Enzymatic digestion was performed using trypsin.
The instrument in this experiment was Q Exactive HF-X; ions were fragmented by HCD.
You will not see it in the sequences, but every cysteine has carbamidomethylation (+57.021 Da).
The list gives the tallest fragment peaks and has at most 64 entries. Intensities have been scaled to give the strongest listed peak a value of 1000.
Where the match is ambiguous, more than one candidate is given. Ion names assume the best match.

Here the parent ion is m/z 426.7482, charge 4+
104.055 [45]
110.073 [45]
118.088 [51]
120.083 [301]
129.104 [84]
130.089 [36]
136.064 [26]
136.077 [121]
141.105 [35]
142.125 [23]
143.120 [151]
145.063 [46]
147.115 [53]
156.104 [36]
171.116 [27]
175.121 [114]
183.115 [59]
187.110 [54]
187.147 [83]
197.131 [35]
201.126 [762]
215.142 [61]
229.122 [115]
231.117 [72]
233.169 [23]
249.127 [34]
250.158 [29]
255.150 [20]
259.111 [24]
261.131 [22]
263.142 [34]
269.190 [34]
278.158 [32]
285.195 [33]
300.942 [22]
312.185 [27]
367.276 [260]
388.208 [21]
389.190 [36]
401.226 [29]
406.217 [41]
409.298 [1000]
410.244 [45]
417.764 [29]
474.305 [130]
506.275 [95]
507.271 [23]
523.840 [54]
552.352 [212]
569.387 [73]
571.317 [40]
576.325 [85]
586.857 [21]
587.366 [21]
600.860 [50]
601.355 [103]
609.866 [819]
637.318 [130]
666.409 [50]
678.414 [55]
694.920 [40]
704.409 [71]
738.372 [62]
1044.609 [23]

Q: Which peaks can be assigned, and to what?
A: 175.12 is y1 +R; 312.19 is y2 +H; 678.41 is y6; 417.76 is y7++ +R; 474.31 is y8++ +I; 523.84 is y9++ +V; 552.35 is y10++ +G; 609.87 is y11++ +N[Deamidated]; 666.41 is y12++ +I; 694.92 is y13++ +G; 229.12 is b2 +DL; 601.36 is y11-NH3++; 201.13 is a2; 110.07 is imm. H

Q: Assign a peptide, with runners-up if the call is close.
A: DLSGIN[Deamidated]GVIRPGIVHR (very strong, 99%)

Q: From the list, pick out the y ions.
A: y1, y2, y6, y7, y8, y9, y10, y11, y12 and y13.

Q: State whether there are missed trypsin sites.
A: None were missed.

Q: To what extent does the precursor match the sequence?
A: Taking 426.7442 as the calculated m/z, the error equals +9.3 ppm.

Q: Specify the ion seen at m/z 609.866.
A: m/z 609.866 represents y11++, namely the last 11 residues (NGVIRPGIVHR), charge 2+.